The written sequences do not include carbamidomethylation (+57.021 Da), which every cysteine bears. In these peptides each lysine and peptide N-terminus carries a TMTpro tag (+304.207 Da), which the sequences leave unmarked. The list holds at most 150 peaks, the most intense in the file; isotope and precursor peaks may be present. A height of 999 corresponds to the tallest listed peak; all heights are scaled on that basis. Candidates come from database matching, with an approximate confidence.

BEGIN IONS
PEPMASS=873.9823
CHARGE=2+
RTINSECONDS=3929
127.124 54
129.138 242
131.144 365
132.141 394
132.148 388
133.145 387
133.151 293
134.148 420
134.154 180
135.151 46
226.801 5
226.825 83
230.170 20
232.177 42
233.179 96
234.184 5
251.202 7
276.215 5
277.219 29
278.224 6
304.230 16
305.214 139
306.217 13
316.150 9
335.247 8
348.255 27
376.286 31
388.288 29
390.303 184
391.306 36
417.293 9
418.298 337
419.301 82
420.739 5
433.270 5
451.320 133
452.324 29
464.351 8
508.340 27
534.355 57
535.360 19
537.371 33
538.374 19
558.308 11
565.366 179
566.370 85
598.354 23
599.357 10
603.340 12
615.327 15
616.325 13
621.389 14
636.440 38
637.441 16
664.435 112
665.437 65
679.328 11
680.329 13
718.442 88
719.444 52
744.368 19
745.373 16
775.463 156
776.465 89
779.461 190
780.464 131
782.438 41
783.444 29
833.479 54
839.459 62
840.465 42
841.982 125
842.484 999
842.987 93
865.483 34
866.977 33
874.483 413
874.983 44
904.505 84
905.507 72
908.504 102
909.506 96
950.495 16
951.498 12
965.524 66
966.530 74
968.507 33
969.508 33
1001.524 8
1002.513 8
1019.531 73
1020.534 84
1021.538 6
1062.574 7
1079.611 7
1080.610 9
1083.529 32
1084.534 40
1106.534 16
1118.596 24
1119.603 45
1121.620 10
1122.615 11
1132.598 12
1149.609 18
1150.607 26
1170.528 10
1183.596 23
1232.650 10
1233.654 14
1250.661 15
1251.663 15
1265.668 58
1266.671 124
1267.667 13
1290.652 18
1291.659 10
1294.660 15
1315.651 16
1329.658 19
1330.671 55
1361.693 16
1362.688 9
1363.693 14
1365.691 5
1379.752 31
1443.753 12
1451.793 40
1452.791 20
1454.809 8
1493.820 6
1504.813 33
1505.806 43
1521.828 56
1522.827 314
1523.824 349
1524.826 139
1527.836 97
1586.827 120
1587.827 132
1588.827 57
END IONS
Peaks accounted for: 127.124 reporter | 129.138 reporter | 131.144 reporter | 132.141 reporter | 132.148 reporter | 133.145 reporter | 133.151 reporter | 134.148 reporter | 134.154 reporter | 135.151 reporter | 305.214 whole tag | 306.217 whole tag 13C | 390.303 a1+ | 391.306 a1+ 13C | 418.298 b1+ | 419.301 b1+ 13C | 451.320 y1+ | 452.324 y1+ 13C | 534.355 y2-CH4SO+ | 535.360 y2-CH4SO+ 13C | 537.371 a2+ | 538.374 a2+ 13C | 565.366 b2+ | 566.370 b2+ 13C | 598.354 y2+ | 599.357 y2+ 13C | 621.389 y3-CH4SO+ | 636.440 a3+ | 637.441 a3+ 13C | 664.435 b3+ | 665.437 b3+ 13C | 718.442 y4-CH4SO+ | 719.444 y4-CH4SO+ 13C | 775.463 y5-CH4SO+ | 776.465 y5-CH4SO+ 13C | 779.461 b4+ | 780.464 b4+ 13C | 782.438 y4+ | 783.444 y4+ 13C | 839.459 y5+ | 840.465 y5+ 13C | 841.982 precursor-CH4SO++ | 904.505 y6-CH4SO+ | 905.507 y6-CH4SO+ 13C | 908.504 b5+ | 909.506 b5+ 13C | 950.495 y6-H2O+ | 951.498 y6-H2O+ 13C | 965.524 b6+ | 966.530 b6+ 13C | 968.507 y6+ | 969.508 y6+ 13C | 1019.531 y7-CH4SO+ | 1020.534 y7-CH4SO+ 13C | 1021.538 y7-CH4SO+ 13C2 | 1062.574 b7+ | 1083.529 y7+ | 1084.534 y7+ 13C | 1118.596 y8-CH4SO+ | 1121.620 a8+ | 1122.615 a8+ 13C | 1149.609 b8+ | 1150.607 b8+ 13C | 1232.650 b9-CH4SO+ | 1233.654 b9-CH4SO+ 13C | 1265.668 y9-CH4SO+ | 1329.658 y9+
Interpretation: IFVDEGPSM[+15.9949]K - 99%
Modifications: oxidation on M9 | Chemical formula: C66[13C]14H129N13[15N]4O23S | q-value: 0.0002 | Measured neutral mass: 1745.950 Da | Order taken from the database: none

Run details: Digestion was done with trypsin. Mass spectrometer used: Orbitrap Fusion Lumos.